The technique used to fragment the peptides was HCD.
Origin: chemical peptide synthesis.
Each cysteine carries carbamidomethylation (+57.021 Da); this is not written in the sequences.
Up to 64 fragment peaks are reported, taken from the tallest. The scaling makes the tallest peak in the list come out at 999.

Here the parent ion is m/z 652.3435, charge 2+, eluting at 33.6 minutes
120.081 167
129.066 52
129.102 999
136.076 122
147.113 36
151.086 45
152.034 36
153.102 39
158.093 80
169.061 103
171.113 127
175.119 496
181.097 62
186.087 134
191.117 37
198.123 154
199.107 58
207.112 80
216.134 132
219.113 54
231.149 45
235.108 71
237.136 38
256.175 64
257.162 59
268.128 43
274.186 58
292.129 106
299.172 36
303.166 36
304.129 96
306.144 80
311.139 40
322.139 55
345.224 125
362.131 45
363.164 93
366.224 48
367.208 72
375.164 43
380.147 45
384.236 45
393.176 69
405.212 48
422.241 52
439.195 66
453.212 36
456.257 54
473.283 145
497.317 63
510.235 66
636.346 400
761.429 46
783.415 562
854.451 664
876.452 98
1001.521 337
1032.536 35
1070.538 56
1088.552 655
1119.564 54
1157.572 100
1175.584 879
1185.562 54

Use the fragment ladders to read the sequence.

The precursor has m/z 652.3435 and charge 2+, which gives a neutral mass of 1302.672 Da.

y series (read from the C-terminus; start 19.018, water plus a proton):
y1 175.119: +156.101 = R
y2 274.186: +99.067 = V
y3 345.224: +71.038 = A
y4 473.283: +128.059 = Q
y5 636.346: +163.063 = Y
y6 783.415: +147.069 = F
y7 854.451: +71.036 = A
y8 1001.521: +147.070 = F
y9 1088.552: +87.031 = S
y10 1175.584: +87.032 = S
Whole peptide (MH+) minus the last y ion: 128.10 = K

b fragments, read from the N-terminus, starting with one proton (1.007):
b2 216.134: +215.127 = possibly K + S (order not shown)
b3 303.166: +87.032 = S

Matched peptide: KSSFAFYQAVR. Calculated mass: 1302.672 Da.

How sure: 0.99
Ions assigned:
175.119 → y1
274.186 → y2
345.224 → y3
473.283 → y4
636.346 → y5
783.415 → y6
854.451 → y7
1001.521 → y8
1088.552 → y9
1175.584 → y10
216.134 → b2
303.166 → b3
158.093 → y1-NH3
256.175 → y2-H2O
257.162 → y2-NH3
456.257 → y4-NH3
1070.538 → y9-H2O
1157.572 → y10-H2O
198.123 → b2-H2O
199.107 → b2-NH3
171.113 → internal AV
191.117 → internal FA-CO
207.112 → internal SF-CO
219.113 → internal FA
235.108 → internal SF
292.129 → internal YQ
299.172 → internal QAV
304.129 → internal SSF-H2O
306.144 → internal SFA
311.139 → internal FY
322.139 → internal SSF
363.164 → internal YQA
393.176 → internal SSFA
439.195 → internal FYQ
453.212 → internal SFAF
510.235 → internal AFYQ
120.081 → immonium F
136.076 → immonium Y